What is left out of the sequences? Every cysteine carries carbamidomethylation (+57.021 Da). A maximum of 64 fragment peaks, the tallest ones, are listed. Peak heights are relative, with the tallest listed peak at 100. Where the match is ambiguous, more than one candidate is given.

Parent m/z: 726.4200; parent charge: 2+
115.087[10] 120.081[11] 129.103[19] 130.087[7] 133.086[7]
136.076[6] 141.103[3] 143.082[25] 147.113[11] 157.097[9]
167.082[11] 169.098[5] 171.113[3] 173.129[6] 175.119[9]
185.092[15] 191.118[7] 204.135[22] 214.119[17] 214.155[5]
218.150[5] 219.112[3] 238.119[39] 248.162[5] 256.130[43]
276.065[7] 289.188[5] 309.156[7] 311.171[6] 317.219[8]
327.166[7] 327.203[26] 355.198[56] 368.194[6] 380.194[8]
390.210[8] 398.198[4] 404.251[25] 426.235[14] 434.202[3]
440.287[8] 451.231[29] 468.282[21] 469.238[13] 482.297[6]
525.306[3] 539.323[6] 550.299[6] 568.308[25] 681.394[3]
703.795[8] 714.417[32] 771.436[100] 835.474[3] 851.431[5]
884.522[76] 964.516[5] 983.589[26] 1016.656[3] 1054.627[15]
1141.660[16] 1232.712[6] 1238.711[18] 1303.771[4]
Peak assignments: 147.113: y1, 204.135: y2, 317.219: y3, 404.251: y4, 714.417: y7, 771.436: y8, 884.522: y9, 983.589: y10, 1054.627: y11, 1141.660: y12, 1238.711: y13, 143.082: b1, 214.119: b2, 311.171: b3, 469.238: b5, 568.308: b6, 681.394: b7, 835.474: b9, 129.103: y1-H2O, 130.087: y1-NH3, 380.194: b4-H2O, 451.231: b5-H2O, 550.299: b6-H2O, 115.087: a1, 141.103: int(AP-CO), 157.097: int(PS-CO), 167.082: int(PS-H2O), 169.098: int(AP), 171.113: int(AV), 185.092: int(PS), 238.119: int(APS-H2O), 256.130: int(APS), 327.166: int(APSA), 355.198: int(PSAV), 368.194: int(GPNV), 468.282: int(PSAVL), 525.306: int(PSAVLG)
Best match: [+43.0058]-VAPSAVLGPNVSIGK
Estimated confidence: good
Modifications: carbamylation on the N-terminus
Elemental formula: C64H110N18O20
Explained intensity: 80%
Organism: Homo sapiens
Order not shown by the fragments: N10-V11

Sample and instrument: Sample from Homo sapiens. Conditions of this sample: strain: HEK293T; material: cells; method: Q Exactive, data-dependent MS/MS. Digestion was done with trypsin. Frag. method: HCD.